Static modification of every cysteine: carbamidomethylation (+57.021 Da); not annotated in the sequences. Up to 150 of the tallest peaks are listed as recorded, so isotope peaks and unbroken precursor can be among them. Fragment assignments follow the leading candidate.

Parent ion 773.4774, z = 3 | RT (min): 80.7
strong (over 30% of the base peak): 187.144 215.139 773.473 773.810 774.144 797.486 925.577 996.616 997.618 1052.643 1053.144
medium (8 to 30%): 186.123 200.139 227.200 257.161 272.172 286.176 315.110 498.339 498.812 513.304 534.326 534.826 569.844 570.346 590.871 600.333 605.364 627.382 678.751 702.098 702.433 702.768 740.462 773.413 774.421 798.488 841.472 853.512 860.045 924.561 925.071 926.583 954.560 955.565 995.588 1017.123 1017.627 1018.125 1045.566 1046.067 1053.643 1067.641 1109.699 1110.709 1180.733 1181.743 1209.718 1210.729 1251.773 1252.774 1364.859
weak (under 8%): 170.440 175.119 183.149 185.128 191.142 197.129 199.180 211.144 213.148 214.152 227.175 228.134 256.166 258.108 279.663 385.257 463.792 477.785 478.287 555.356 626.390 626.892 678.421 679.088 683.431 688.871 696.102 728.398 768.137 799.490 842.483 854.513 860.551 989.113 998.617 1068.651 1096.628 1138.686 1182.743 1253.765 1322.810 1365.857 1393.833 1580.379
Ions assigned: 175.119 [y1], 272.172 [y2], 385.257 [y3], 498.339 [y4], 627.382 [y5], 740.462 [y6], 797.486 [y7], 925.577 [y8], 996.616 [y9], 498.812 [y9^2+], 1109.699 [y10], 555.356 [y10^2+], 1180.733 [y11], 590.871 [y11^2+], 1251.773 [y12], 626.390 [y12^2+], 1364.859 [y13], 860.045 [y16^2+], 924.561 [y17^2+], 1017.123 [y19^2+], 678.421 [y19^3+], 1052.643 [y20^2+], 702.098 [y20^3+], 215.139 [b2], 286.176 [b3], 600.333 [b6], 728.398 [b7], 841.472 [b8], 954.560 [b9], 477.785 [b9^2+], 1067.641 [b10], 534.326 [b10^2+], 1138.686 [b11], 569.844 [b11^2+], 1209.718 [b12], 605.364 [b12^2+], 1322.810 [b13], 1393.833 [b14], 197.129 [b2-18], 187.144 [a2], 773.473 [precursor^3+], 183.149 [int. IP-28], 185.128 [int. IA], 186.123 [int. GK], 199.180 [int. LL-28], 200.139 [int. AK], 211.144 [int. IP], 227.175 [int. LL], 256.166 [int. IAA], 257.161 [int. AGK], 258.108 [int. EQ], 478.287 [b9^2+ 13C], 534.826 [b10^2+ 13C], 570.346 [b11^2+ 13C], 626.892 [y12^2+ 13C], 678.751 [y19^3+ 13C], 679.088 [y19^3+ 13C2], 702.433 [y20^3+ 13C], 702.768 [y20^3+ 13C2], 773.810 [precursor^3+ 13C], 774.144 [precursor^3+ 13C2], 798.488 [y7 13C], 799.490 [y7 13C2], 842.483 [b8 13C], 860.551 [y16^2+ 13C], 925.071 [y17^2+ 13C], 926.583 [y8 13C], 955.565 [b9 13C], 997.618 [y9 13C], 998.617 [y9 13C2], 1017.627 [y19^2+ 13C], 1018.125 [y19^2+ 13C2], 1053.144 [y20^2+ 13C], 1053.643 [y20^2+ 13C2], 1068.651 [b10 13C], 1110.709 [y10 13C], 1181.743 [y11 13C], 1182.743 [y11 13C2], 1210.729 [b12 13C], 1252.774 [y12 13C], 1365.857 [y13 13C]
Rank 1: TIAGKEQLLIAAIAKGLEIIPR
How sure: 99%
Theoretical neutral mass: 2317.4097 Da; Intensity explained: 89%; Cleavages seen: 19 of 21; Precursor neutral mass: 2317.410 Da

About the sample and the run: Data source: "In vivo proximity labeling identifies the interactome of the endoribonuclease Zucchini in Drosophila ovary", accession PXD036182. Organism of origin: Drosophila melanogaster. TurboID proximity labeling in Drosophila ovaries was used to map the proximal proteome of the piRNA biogenesis endoribonuclease Zucchini (Zuc). Biotinylated peptides from ovaries expressing Zuc-TurboID were compared with a control TurboID construct, here a nuclear export signal (NES) TurboID. Proteolysis: trypsin. Fragmentation was carried out by HCD, with Orbitrap Eclipse as the instrument.